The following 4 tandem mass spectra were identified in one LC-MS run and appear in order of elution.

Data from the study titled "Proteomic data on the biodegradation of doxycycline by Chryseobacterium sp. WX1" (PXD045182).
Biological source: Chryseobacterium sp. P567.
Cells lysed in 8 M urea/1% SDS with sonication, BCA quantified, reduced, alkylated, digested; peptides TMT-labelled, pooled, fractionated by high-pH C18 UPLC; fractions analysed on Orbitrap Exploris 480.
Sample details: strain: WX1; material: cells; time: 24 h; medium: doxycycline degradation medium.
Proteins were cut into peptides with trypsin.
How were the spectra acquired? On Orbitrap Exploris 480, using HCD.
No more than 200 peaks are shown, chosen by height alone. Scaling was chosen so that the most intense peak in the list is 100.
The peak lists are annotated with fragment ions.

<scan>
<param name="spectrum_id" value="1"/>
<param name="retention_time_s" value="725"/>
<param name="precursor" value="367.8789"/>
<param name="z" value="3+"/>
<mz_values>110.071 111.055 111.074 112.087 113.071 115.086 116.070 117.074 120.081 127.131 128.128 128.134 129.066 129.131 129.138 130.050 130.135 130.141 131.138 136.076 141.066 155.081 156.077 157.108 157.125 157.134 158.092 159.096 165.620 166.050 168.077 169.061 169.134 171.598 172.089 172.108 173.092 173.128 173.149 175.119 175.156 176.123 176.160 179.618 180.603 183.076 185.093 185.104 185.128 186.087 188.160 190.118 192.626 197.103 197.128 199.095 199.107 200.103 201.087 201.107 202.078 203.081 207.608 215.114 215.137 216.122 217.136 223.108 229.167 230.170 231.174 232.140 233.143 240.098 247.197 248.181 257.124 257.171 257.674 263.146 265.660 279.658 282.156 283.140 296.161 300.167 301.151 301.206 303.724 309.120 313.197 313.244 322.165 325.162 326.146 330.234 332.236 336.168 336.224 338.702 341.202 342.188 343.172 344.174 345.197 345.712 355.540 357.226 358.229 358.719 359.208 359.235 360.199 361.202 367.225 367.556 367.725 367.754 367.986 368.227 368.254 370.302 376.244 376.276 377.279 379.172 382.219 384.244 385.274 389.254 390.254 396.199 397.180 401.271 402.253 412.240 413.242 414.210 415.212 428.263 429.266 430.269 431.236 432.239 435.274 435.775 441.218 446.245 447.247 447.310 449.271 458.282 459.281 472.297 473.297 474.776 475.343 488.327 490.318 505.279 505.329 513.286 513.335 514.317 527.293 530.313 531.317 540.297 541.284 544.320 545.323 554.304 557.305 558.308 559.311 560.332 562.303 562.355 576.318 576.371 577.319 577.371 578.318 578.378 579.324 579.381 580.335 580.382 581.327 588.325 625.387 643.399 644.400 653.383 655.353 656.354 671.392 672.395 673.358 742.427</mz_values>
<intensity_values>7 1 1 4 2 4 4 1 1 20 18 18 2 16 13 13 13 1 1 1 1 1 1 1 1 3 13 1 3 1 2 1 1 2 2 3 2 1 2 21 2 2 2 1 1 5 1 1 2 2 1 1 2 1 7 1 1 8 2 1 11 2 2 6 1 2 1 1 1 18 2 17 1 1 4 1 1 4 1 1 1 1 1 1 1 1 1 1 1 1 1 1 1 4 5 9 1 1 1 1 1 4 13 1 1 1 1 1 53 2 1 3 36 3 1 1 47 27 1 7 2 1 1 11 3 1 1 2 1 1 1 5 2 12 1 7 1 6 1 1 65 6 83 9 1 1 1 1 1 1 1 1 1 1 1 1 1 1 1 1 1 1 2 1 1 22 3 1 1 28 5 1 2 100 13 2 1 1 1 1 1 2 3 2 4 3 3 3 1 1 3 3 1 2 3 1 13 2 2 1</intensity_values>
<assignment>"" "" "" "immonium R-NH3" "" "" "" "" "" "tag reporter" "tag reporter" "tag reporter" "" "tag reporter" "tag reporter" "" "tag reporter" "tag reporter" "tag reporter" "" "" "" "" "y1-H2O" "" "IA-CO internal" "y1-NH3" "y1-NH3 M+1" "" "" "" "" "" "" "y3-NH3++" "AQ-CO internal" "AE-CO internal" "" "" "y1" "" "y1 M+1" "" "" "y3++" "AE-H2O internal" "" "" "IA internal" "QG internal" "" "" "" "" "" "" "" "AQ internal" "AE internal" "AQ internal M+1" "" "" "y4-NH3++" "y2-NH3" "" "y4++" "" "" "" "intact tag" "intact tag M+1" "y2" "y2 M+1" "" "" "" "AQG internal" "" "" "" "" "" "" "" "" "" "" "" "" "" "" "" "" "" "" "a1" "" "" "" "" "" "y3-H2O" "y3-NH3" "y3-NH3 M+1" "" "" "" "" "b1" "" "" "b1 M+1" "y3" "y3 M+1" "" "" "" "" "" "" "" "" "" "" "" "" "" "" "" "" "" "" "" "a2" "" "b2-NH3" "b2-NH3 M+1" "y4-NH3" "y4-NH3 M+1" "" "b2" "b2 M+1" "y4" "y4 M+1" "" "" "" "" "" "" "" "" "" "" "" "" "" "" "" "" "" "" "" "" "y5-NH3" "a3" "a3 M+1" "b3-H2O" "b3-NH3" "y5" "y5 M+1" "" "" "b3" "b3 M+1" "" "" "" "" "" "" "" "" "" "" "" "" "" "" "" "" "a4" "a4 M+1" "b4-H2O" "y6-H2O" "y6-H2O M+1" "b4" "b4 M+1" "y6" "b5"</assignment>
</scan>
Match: [+229.1629]-QAEIAQGR
Est. probability: 99%
Precursor neutral mass: 1100.615 Da
Peptide ends: one end was not made by the enzyme

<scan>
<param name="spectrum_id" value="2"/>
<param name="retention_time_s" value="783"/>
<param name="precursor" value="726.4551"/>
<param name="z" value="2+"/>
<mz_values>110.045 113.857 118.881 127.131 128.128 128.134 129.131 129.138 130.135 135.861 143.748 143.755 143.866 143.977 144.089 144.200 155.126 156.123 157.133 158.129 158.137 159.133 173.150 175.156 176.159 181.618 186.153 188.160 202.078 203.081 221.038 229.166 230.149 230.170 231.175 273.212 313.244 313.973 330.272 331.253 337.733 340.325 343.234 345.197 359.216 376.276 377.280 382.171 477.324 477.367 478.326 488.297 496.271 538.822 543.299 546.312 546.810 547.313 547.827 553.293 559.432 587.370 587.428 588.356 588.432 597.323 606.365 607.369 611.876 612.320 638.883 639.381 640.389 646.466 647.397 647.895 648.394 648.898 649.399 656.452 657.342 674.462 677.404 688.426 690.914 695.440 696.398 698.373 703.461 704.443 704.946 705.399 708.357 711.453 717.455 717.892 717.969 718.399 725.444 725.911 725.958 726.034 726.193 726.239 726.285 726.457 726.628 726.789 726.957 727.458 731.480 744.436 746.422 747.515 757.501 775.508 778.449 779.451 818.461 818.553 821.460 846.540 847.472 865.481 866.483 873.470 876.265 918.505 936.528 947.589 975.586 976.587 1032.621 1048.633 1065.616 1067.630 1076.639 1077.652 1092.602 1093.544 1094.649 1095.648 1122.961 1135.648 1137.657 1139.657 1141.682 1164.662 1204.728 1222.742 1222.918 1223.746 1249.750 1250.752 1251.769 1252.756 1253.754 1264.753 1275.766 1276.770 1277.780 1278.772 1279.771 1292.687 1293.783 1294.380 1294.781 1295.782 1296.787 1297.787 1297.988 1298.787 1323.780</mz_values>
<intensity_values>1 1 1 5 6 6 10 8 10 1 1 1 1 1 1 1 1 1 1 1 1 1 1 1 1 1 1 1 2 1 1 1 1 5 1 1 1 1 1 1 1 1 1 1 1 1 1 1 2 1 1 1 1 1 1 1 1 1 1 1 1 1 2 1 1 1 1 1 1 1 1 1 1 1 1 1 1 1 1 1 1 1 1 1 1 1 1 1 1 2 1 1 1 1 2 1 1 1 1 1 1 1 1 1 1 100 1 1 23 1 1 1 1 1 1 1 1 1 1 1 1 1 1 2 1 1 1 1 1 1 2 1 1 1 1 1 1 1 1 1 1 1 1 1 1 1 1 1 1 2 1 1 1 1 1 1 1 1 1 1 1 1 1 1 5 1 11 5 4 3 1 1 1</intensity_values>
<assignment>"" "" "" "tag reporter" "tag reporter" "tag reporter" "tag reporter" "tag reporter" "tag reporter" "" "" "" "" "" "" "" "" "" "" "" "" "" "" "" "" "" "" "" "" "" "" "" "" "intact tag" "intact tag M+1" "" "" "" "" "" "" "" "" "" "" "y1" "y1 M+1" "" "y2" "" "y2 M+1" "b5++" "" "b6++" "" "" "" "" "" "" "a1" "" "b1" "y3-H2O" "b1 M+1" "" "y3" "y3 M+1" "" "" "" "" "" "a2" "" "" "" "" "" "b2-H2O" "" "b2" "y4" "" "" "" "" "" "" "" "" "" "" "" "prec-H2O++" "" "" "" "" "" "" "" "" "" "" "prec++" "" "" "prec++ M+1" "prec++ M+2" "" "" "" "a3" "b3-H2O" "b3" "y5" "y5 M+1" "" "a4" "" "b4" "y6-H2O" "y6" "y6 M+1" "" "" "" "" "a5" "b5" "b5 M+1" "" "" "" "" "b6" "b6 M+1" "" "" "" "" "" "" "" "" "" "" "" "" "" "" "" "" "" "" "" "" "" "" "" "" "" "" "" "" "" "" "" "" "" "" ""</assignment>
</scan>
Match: [+229.1629]-K[+229.1629]STAETK[+229.1629]
Est. probability: 99%
Precursor neutral mass: 1450.896 Da
Peptide ends: one end was not made by the enzyme

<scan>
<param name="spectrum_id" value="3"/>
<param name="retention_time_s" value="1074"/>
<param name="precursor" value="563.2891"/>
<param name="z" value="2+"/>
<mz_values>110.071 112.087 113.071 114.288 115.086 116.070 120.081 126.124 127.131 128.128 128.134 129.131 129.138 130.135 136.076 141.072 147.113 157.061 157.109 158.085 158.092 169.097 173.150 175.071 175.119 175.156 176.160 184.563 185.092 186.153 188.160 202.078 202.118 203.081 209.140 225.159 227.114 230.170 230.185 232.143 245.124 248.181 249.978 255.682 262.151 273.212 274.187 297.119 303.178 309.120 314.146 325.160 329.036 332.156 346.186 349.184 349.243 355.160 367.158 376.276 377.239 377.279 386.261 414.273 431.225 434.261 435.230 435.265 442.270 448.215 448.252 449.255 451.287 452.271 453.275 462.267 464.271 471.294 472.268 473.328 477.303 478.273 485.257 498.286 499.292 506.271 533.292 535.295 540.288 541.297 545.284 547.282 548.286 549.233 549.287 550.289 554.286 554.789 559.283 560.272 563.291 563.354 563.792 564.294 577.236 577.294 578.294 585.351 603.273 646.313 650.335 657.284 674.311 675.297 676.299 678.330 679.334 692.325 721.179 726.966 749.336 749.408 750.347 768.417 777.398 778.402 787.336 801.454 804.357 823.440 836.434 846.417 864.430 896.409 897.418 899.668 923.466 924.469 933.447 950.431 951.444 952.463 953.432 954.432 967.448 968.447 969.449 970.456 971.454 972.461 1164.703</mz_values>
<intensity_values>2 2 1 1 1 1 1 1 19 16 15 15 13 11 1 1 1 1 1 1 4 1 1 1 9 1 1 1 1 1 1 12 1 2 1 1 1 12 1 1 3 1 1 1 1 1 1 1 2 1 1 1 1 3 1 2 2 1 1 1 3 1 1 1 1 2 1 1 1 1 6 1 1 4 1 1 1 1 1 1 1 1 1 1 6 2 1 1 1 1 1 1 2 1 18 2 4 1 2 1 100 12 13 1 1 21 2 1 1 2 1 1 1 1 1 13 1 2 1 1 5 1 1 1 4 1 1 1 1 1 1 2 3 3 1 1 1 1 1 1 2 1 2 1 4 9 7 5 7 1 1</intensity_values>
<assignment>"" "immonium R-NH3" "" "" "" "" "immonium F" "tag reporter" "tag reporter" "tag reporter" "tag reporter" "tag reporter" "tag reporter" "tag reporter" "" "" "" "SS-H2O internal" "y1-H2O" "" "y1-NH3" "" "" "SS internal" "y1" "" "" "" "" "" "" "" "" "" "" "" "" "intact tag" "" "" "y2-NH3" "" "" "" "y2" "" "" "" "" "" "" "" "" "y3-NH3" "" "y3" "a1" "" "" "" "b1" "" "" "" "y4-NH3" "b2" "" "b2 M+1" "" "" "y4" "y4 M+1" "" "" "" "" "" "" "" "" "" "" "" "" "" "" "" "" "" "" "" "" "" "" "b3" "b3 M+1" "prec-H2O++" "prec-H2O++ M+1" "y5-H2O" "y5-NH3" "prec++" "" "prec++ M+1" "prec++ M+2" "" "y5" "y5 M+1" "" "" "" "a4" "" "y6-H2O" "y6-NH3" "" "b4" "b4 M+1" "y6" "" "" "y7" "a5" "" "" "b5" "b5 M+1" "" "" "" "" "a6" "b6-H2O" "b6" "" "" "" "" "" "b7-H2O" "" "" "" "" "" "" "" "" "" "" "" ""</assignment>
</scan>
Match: [+229.1629]-FGN[+0.9840]EVSSR
Est. probability: 99%
Precursor neutral mass: 1124.564 Da

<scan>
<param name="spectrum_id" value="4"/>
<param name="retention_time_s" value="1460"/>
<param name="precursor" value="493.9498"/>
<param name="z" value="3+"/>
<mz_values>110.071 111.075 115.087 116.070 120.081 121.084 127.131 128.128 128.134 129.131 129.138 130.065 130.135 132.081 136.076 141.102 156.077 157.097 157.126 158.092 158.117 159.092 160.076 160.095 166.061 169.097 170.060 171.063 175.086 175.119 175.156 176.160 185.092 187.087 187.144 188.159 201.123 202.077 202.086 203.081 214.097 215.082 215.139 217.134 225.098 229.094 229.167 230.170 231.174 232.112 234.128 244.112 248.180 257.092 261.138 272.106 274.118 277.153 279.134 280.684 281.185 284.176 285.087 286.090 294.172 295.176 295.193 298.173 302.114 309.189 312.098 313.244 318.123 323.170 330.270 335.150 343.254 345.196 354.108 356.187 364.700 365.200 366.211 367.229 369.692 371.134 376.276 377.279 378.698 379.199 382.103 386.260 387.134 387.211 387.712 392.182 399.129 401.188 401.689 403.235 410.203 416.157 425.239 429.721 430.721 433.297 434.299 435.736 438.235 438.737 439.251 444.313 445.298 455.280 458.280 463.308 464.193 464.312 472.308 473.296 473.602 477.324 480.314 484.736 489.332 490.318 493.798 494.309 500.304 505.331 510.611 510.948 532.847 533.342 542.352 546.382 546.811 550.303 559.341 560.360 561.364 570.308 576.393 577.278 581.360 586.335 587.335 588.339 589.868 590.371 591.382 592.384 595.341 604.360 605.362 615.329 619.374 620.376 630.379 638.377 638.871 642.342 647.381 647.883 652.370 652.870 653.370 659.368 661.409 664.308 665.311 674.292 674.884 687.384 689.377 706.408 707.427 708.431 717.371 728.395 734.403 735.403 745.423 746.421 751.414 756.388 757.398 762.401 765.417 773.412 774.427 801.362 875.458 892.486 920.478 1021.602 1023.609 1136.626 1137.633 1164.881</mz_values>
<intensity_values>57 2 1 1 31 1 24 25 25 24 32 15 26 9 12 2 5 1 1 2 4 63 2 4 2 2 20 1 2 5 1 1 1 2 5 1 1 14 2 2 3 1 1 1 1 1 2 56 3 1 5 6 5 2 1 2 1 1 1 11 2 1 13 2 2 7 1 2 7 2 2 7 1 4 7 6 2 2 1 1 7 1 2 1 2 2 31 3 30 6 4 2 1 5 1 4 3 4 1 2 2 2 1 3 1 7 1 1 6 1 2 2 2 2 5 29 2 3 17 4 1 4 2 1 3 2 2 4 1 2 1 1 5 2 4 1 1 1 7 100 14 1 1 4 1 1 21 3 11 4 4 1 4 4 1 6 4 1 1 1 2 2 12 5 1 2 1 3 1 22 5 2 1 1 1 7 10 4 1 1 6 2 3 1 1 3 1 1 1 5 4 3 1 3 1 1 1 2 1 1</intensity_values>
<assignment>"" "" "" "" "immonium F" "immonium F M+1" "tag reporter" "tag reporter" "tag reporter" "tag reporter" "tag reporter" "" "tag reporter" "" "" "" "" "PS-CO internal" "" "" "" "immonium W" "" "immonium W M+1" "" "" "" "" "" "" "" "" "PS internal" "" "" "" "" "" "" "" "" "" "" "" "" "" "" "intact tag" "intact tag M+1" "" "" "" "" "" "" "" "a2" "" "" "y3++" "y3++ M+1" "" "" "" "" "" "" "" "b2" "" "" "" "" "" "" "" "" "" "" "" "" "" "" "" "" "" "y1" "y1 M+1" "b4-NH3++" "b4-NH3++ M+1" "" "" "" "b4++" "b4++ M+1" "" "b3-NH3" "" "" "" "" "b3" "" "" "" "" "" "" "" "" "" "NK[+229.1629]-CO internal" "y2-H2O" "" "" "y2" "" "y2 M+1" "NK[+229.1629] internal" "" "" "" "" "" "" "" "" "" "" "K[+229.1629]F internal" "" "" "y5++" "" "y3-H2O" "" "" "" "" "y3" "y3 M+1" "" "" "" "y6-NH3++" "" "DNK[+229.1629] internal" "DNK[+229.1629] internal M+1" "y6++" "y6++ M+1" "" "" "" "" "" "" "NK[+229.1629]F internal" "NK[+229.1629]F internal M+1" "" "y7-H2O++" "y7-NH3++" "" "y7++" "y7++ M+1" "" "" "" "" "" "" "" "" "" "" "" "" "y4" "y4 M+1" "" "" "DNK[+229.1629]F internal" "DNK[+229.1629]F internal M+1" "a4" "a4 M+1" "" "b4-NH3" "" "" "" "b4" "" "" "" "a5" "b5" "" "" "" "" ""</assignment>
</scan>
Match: WDNK[+229.1629]FPSK[+229.1629]
Est. probability: 99%
Precursor neutral mass: 1478.828 Da